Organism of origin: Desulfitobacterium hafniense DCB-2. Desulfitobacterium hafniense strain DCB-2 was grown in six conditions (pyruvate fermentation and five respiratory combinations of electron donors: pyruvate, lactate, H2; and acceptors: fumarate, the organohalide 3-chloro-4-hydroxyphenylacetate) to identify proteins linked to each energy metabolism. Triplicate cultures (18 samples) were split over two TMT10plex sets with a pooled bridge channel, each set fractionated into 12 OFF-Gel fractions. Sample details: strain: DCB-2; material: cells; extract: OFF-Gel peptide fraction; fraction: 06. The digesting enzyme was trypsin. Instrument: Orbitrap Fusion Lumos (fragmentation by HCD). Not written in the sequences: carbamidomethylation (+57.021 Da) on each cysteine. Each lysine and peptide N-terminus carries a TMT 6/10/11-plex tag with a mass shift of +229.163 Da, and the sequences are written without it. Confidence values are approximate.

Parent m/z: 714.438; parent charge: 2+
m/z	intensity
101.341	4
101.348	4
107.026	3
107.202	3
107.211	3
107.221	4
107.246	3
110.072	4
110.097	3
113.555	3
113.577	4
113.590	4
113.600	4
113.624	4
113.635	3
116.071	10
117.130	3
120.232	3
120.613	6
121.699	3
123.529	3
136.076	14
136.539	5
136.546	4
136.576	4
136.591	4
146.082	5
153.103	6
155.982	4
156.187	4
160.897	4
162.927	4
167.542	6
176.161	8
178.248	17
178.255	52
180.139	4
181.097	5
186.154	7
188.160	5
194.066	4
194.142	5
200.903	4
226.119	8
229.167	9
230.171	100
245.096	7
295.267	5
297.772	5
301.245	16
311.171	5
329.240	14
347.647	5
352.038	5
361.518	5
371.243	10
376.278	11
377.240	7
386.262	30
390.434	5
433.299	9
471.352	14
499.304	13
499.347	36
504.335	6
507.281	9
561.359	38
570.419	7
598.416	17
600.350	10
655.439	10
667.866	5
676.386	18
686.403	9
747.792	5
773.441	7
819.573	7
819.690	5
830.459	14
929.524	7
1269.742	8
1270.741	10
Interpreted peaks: y1 at 376.278, y2 at 433.299, y3 at 504.335, y4 at 561.359, y5 at 676.386, y6 at 773.441, y7 at 830.459, y8 at 929.524, b1 at 329.240, b2 at 386.262, b3 at 499.347, b4 at 598.416, b5 at 655.439, a1 at 301.245, a3 at 471.352, a4 at 570.419, whole tag at 230.171
Interpretation: VGLVGPN[+0.9840]GAGK
Probability: 99%
Mods: deamidation on N7
Chemical formula: C58[13C]8H112N14[15N]2O18
Calculated monoisotopic mass: 1426.8550 Da
Cleavages seen: 10 of 10
Residues whose order the peaks leave open: none